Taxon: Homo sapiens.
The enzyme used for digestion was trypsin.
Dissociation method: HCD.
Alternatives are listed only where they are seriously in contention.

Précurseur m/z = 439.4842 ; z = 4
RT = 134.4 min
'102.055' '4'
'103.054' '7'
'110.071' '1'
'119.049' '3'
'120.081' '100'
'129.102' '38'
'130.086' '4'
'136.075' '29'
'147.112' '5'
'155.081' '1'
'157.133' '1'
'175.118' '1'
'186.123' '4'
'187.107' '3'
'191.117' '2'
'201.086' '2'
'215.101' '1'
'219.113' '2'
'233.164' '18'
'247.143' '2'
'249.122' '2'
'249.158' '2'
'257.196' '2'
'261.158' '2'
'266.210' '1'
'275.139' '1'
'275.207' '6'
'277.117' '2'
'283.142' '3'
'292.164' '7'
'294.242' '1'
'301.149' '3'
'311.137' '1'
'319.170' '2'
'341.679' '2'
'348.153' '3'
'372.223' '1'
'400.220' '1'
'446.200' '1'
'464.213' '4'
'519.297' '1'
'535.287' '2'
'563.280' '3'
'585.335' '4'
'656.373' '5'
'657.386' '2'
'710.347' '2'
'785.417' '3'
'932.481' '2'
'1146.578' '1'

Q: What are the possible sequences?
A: {"FIYGKDVFEAFYKK": "99%"}

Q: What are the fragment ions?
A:
- 147.112: y1
- 275.207: y2
- 585.335: y4
- 656.373: y5
- 785.417: y6
- 932.481: y7
- 1146.578: y9
- 261.158: b2
- 129.102: y1-H2O
- 130.086: y1-NH3
- 257.196: y2-H2O
- 233.164: a2
- 186.123: internal-GK
- 187.107: internal-DV-CO
- 191.117: internal-AF-CO
- 201.086: internal-EA
- 215.101: internal-DV
- 219.113: internal-AF
- 247.143: internal-VF
- 249.122: internal-FE-CO
- 277.117: internal-FE
- 283.142: internal-FY-CO
- 292.164: internal-YK
- 301.149: internal-GKD
- 311.137: internal-FY
- 348.153: internal-FEA
- 400.220: internal-GKDV
- 464.213: internal-YGKD
- 102.055: imm. E
- 120.081: imm. F
- 136.075: imm. Y